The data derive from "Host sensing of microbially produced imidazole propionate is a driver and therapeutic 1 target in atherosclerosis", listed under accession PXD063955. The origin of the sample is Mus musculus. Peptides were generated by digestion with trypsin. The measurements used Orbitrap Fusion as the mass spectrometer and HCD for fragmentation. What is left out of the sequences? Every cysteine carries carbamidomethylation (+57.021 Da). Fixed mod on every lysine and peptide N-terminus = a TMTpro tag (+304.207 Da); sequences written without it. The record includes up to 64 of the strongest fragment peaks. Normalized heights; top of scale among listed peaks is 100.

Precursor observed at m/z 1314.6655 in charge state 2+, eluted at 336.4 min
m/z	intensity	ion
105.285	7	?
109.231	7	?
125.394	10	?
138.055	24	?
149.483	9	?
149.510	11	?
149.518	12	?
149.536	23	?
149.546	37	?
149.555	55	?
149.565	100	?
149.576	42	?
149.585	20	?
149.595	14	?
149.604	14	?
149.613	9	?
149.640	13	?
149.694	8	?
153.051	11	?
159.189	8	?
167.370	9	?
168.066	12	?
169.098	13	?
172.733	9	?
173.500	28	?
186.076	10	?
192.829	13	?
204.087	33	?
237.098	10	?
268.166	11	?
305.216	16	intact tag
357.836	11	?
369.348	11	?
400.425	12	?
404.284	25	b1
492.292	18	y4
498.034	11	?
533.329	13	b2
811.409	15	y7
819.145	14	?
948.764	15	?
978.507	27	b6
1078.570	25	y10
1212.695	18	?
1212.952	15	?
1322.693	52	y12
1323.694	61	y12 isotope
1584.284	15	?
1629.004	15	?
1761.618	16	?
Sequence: VEESTQVGGDPFPAVFGDFLGR (probable)
PTMs: only the fixed ones
Chemical formula: C113[13C]7H179N27[15N]2O37
Theoretical neutral mass: 2627.3192 Da
Precursor error: -1.1 ppm
Matched intensity: 25%
Protein: Filamin-C (Flnc, Q8VHX6)
Organism: Mus musculus
Stretches of unproven order: E3-Q6, V7-D10, P11-F12, P13-V15, F16-D18, F19-R22